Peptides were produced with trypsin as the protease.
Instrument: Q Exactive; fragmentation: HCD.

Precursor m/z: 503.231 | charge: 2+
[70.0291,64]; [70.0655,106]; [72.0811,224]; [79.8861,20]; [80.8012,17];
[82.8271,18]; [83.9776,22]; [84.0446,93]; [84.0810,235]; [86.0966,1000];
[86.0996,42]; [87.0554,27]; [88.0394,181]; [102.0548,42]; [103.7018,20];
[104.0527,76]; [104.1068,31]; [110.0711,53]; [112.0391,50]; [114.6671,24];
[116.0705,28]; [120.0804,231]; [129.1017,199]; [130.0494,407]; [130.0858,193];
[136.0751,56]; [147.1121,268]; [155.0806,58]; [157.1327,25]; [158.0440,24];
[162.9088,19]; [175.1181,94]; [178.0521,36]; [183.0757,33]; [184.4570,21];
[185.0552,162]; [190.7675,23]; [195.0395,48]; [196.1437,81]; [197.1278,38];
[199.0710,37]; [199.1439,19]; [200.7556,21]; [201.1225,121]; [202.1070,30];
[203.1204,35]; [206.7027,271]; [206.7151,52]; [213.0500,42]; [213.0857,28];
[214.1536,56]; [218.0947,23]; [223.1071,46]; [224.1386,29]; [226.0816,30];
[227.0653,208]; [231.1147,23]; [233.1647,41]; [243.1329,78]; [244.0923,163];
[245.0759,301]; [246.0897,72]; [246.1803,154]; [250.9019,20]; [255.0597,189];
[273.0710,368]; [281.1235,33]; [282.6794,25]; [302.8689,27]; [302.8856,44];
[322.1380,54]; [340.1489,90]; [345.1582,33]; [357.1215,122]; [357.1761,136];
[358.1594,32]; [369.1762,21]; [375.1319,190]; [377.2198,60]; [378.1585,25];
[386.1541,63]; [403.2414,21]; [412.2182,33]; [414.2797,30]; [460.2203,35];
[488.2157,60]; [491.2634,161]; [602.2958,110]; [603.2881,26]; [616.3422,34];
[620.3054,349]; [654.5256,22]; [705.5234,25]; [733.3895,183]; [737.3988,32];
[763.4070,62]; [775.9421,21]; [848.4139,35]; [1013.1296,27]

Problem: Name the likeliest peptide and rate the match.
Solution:
1) (ac)-DDIENMVK [0.85]

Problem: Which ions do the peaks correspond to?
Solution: 72.0811 is immonium V, 84.0446 is immonium E-H2O, 84.0810 is immonium K-NH3, 86.0966 is immonium L/I, 87.0554 is immonium N, 88.0394 is immonium D, 102.0548 is immonium E, 104.0527 is immonium M, 129.1017 is y1-H2O, 130.0494 is a1, 130.0858 is y1-NH3, 147.1121 is y1, 158.0440 is b1, 203.1204 is MV-CO internal, 218.0947 is NM-CO internal, 226.0816 is EN-H2O internal, 231.1147 is MV internal, 243.1329 is IE internal, 244.0923 is EN internal, 245.0759 is a2, 246.0897 is NM internal, 246.1803 is y2, 255.0597 is b2-H2O, 273.0710 is b2, 345.1582 is NMV internal, 357.1215 is ENM-H2O internal, 357.1761 is IEN internal, 358.1594 is a3, 375.1319 is ENM internal, 377.2198 is y3, 386.1541 is b3, 488.2157 is IENM internal, 491.2634 is y4, 602.2958 is y5-H2O, 620.3054 is y5, 733.3895 is y6, 848.4139 is y7

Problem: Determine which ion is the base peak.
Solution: The peak at m/z 86.0966 is assigned to immonium L/I, which represents the immonium ion of leucine or isoleucine.

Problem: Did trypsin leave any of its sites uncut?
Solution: Missed cleavages: none.

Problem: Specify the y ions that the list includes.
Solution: y1, y2, y3, y4, y5, y6 and y7.

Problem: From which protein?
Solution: Stress-70 protein, mitochondrial (Hspa9, P38647), residues 556 to 563.